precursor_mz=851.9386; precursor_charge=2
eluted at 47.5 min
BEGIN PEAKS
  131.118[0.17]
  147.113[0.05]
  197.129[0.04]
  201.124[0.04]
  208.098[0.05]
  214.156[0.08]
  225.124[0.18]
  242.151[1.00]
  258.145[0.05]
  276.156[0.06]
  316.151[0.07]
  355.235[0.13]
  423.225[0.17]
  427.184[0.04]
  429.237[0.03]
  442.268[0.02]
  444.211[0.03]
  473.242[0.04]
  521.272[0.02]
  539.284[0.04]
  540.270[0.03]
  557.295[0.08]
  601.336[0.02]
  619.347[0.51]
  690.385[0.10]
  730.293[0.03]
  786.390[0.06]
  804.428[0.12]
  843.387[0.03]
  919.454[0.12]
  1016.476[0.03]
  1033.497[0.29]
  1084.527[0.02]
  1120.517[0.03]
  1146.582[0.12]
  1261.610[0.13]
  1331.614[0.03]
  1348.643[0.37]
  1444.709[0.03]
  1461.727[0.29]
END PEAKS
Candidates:
  IQISDINDNAPVFEK, confident, 99%
PTMs: none; Calculated monoisotopic mass: 1701.8574 Da; Precursor mass error: +3.1 ppm; Organism: Homo sapiens; Residues the ladder does not order: I1-Q2, P11-V12
Fragment assignments: [(242.151, "b2"), (619.347, "y5"), (1348.643, "y12"), (1033.497, "y9"), (1461.727, "y13"), (225.124, "b2-NH3"), (423.225, "y3"), (1261.610, "y11"), (355.235, "b3"), (1146.582, "y10"), (804.428, "y7"), (919.454, "y8"), (690.385, "y6"), (214.156, "a2"), (557.295, "b5"), (316.151, "int. ISD"), (276.156, "y2"), (786.390, "y14-H2O^2+"), (147.113, "y1"), (258.145, "y2-H2O"), (473.242, "int. PVFE"), (201.124, "int. IS"), (197.129, "int. PV"), (539.284, "b5-H2O"), (1331.614, "y12-NH3"), (1444.709, "y13-NH3"), (429.237, "int. ISDI"), (444.211, "int. QISD"), (1016.476, "y9-NH3"), (540.270, "b5-NH3"), (442.268, "b4"), (601.336, "y5-H2O"), (1084.527, "b10")]

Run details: The origin of the sample is Homo sapiens. The method of fragmentation was HCD.